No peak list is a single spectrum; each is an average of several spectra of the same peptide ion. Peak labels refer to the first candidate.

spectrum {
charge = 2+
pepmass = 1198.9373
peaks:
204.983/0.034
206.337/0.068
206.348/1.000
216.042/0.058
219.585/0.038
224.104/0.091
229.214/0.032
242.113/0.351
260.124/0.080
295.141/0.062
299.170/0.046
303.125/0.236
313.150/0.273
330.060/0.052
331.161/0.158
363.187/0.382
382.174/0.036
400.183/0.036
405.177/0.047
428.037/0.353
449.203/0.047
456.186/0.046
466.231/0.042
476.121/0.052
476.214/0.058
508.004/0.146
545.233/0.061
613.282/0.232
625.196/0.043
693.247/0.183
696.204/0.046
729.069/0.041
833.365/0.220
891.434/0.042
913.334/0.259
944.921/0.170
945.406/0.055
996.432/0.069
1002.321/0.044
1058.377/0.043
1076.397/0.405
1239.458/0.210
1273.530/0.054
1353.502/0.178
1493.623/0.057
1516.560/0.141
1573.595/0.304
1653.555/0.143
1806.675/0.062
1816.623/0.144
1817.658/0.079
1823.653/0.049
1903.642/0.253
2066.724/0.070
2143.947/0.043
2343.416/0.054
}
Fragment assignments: 363.187 (y3 +SEK); 613.282 (y5 +SY); 913.334 (y7 +GY(ph)); 1076.397 (y8 +Y); 1239.458 (y9 +Y); 1353.502 (y10 +N); 1516.560 (y11 +Y); 1573.595 (y12 +G); 1816.623 (y13 +Y(ph)); 1903.642 (y14 +S); 2066.724 (y15 +Y); 260.124 (b3 +AST); 331.161 (b4 +A); 1058.377 (y8-H2O); 242.113 (b3-H2O); 313.150 (b4-H2O); 476.214 (b5-H2O); 216.042 (imm(Y(ph)))
Top candidate: ASTAYSY(ph)GYNYYGY(ph)SYSEK
How sure: 35%
Lower-ranked matches: ASTAYSY(ph)GYNYY(ph)GYSYSEK - 30%; ASTAYSY(ph)GYNYYGYSY(ph)SEK - 20%
Protein's organism: Escherichia coli

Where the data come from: The sample material stems from Escherichia coli. For these spectra the fragmentation method was HCD.